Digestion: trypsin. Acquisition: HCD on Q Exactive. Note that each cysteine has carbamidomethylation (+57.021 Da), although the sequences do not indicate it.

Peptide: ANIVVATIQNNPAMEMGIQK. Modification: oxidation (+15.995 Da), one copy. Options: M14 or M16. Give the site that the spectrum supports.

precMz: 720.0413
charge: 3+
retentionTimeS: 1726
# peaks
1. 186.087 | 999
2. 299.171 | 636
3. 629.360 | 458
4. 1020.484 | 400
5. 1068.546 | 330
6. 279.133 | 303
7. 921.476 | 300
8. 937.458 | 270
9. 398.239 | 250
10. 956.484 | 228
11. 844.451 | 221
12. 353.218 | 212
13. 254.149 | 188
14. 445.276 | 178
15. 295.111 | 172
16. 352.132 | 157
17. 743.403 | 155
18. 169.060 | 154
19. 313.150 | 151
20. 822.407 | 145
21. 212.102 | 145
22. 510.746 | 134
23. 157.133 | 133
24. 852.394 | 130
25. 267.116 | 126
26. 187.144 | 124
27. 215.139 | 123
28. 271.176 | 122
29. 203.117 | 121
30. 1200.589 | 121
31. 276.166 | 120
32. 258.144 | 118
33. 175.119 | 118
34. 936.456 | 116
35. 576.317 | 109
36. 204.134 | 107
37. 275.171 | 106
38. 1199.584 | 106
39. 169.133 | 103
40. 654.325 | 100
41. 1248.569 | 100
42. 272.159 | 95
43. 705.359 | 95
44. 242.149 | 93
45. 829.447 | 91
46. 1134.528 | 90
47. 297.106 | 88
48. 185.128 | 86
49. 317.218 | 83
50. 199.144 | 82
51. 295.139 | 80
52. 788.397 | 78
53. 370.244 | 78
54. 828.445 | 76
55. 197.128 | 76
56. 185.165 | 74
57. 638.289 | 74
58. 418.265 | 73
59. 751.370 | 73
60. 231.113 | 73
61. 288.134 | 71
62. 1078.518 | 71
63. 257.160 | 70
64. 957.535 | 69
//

The site turns out to be M14: ANIVVATIQNNPAM[Oxidation]EMGIQK. There is a fit between y5 at 576.317 and y6 at 705.359 and M14, and none between y5 at 576.317 and y6 at 705.359 and M16.

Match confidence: 99%
Peak labels: b2-NH3 at 169.06, b2 at 186.09, int(VAT-H2O) at 254.15, y2-H2O at 257.16, y2-NH3 at 258.14, a3 at 271.18, int(VAT) at 272.16, y2 at 275.17, b3 at 299.17, y3-H2O at 370.24, b4 at 398.24, y4 at 445.28, y9²⁺ at 510.75, y5 at 576.32, y6 at 705.36, y7-CH4SO at 788.40, y7 at 852.39, y9-CH4SO at 956.48, y9 at 1020.48, y10 at 1134.53, y11 at 1248.57